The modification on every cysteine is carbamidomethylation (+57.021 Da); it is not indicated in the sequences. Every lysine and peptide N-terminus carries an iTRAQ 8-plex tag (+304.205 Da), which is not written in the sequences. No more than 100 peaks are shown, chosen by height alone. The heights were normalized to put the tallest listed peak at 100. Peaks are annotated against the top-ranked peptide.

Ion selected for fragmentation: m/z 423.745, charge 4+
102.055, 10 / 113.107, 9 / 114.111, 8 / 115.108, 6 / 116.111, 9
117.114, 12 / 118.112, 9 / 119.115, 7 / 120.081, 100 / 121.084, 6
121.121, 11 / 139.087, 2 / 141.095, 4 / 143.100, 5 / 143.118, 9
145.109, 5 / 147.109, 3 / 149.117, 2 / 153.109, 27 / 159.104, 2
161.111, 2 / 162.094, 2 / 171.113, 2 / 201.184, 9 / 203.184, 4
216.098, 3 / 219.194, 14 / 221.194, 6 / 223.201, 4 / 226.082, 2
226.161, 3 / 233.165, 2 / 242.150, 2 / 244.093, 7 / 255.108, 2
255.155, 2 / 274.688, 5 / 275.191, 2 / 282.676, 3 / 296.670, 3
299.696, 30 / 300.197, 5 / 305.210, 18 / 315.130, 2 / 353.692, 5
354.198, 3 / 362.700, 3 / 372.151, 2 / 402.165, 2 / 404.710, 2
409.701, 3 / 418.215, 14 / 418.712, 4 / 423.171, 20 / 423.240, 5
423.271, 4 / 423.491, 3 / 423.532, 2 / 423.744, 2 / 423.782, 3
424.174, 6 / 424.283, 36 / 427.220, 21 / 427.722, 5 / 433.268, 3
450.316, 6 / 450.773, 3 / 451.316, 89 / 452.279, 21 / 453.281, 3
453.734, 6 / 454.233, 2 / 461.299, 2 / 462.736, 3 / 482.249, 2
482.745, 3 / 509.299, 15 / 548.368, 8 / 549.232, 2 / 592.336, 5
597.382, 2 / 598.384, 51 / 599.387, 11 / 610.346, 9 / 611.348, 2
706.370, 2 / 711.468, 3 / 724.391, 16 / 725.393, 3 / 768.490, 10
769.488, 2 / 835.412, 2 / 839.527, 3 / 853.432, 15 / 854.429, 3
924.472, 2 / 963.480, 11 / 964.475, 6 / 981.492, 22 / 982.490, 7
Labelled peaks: 451.316 y1 +K, 226.161 y1^2, 598.384 y2 +F, 299.696 y2^2, 711.468 y3 +L, 768.490 y4 +G, 839.527 y5 +A, 592.336 y8^2 +TNE, 296.670 y8^4, 452.279 b1 +F, 509.299 b2 +G, 610.346 b3 +T, 724.391 b4 +N, 853.432 b5 +E, 924.472 b6 +A, 981.492 b7 +G, 963.480 b7-18, 423.744 prec^4, 143.118 int. GL-28, 171.113 int. GL, 216.098 int. TN, 226.082 int. NE-18, 242.150 int. AGL, 244.093 int. NE, 315.130 int. NEA, 372.151 int. NEAG, 102.055 Imm-E, 305.210 whole tag, 113.107 reporter ion, 114.111 reporter ion, 115.108 reporter ion, 116.111 reporter ion, 117.114 reporter ion, 118.112 reporter ion, 119.115 reporter ion, 121.121 reporter ion, 300.197 y2^2+i, 453.281 b1+i, 599.387 y2+i, 611.348 b3+i, 725.393 b4+i, 769.488 y4+i, 854.429 b5+i, 964.475 b7-18+i, 982.490 b7+i
Possible peptides:
1) FGTNEAGLFK: 99%
Theoretical neutral mass: 1690.9504 Da | Matched intensity: 55% | Backbone bonds with an ion: 9 of 9 | From protein: Annexin (PHATR_44109, B5Y5D4) | Precursor neutral mass: 1690.951 Da

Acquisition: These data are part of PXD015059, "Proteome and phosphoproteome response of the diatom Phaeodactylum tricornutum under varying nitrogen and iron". The sample material stems from Phaeodactylum tricornutum. Recorded for this sample: material: cells. Protease: trypsin. Mass spectrometer used: LTQ Orbitrap Velos.